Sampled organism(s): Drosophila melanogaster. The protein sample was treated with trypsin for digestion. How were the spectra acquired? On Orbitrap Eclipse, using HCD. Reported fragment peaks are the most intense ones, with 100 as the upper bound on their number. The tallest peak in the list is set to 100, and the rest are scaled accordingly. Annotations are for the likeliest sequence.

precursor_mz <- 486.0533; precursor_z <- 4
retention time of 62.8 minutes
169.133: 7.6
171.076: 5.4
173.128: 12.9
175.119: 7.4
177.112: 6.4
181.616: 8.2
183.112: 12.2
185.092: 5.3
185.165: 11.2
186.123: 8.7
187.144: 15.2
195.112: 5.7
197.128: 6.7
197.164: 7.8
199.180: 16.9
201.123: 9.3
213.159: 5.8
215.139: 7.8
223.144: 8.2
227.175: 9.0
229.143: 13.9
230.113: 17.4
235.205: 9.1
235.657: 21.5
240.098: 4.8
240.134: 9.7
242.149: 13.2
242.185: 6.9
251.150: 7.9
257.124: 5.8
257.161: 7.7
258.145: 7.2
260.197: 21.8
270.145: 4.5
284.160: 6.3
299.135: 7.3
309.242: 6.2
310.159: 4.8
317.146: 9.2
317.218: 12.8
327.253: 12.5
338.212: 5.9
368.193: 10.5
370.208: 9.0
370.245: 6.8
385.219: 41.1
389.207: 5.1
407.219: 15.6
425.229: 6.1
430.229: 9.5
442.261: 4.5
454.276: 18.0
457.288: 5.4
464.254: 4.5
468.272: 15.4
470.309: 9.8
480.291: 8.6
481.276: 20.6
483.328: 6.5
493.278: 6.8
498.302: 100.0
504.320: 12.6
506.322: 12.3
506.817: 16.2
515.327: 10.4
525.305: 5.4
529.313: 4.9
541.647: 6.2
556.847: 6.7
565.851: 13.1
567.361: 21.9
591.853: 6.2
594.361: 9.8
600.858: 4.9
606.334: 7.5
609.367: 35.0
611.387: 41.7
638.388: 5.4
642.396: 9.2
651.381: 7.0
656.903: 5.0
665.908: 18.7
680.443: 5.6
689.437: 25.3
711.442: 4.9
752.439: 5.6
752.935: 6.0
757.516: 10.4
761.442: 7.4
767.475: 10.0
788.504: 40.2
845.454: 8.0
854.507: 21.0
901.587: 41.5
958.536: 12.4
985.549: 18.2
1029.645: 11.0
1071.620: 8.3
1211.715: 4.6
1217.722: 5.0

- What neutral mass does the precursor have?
  1940.184 Da; that is (m/z − 1.00728) times 4.

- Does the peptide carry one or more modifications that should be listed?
  Yes: carbamidomethylation on K12.

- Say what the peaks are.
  {"173.128": "internal-LS-28", "183.112": "internal-LS-18", "185.165": "internal-LV-28", "187.144": "y3^2", "199.180": "internal-IL-28", "201.123": "internal-LS", "213.159": "internal-LV", "227.175": "internal-IL", "230.113": "internal-TQ", "240.134": "b2-17", "242.149": "internal-QI", "242.185": "y2-18", "257.124": "internal-QQ", "257.161": "b2", "260.197": "y2", "299.135": "internal-STQ-18", "317.146": "internal-STQ", "368.193": "b3-17", "370.208": "internal-QQI", "385.219": "b3", "430.229": "internal-LSTQ", "470.309": "a4", "480.291": "b4-18", "481.276": "b4-17", "498.302": "b4", "504.320": "y4", "506.817": "y8-17^2", "515.327": "y8^2", "529.313": "internal-LVK(cam)M", "556.847": "y9-18^2", "565.851": "y9^2", "594.361": "b5-17", "600.858": "y10-17^2", "609.367": "y10^2", "611.387": "b5", "656.903": "y11-18^2", "665.908": "y11^2", "689.437": "y5", "788.504": "y6", "901.587": "y7", "1029.645": "y8", "1217.722": "y10"}

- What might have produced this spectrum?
  KQQILLSTQLVK(cam)MILK (0.90)

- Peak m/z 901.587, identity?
  m/z 901.587: y7, the last 7 residues (LVKMILK), charge 1+.